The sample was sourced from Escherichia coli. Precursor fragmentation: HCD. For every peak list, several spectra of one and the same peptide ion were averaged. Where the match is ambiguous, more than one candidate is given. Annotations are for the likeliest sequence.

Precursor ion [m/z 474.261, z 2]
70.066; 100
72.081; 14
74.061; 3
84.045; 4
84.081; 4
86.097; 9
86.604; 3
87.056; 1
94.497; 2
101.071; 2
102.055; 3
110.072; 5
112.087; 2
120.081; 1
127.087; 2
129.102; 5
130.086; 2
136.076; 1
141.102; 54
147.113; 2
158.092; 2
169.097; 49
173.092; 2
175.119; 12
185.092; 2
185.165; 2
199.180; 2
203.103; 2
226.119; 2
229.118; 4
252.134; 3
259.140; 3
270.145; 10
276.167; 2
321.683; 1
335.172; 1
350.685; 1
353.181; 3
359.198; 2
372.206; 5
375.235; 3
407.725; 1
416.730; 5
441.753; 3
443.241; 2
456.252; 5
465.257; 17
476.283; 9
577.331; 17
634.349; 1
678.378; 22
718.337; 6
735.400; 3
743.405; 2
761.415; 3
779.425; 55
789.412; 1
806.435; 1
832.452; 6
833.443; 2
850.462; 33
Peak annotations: y1 at 175.12, y2 at 276.17, y3 at 375.24, y4 at 476.28, y5 at 577.33, y6 at 678.38, y7 at 779.43, y8 at 850.46, b2 at 169.10, b3 at 270.15, y1-NH3 at 158.09, y2-NH3 at 259.14, y7-H2O at 761.42, y8-H2O at 832.45, y8-NH3 at 833.44, y8-H2O^2+ at 416.73, b3-H2O at 252.13, b4-H2O at 353.18, a2 at 141.10, prec-H2O^2+ at 465.26, int(AT) at 173.09, int(TT-H2O) at 185.09, int(TT) at 203.10, imm P at 70.07, imm V at 72.08, imm T at 74.06, imm R-NH3 at 112.09
Sequence: PATTTTVTR
P(correct): 99%
Other possibilities: -
Modifications: none; Molecular formula: C39H70N12O15; Monoisotopic mass: 946.5084 Da; Cleavages seen: 8 of 8; Organism: Escherichia coli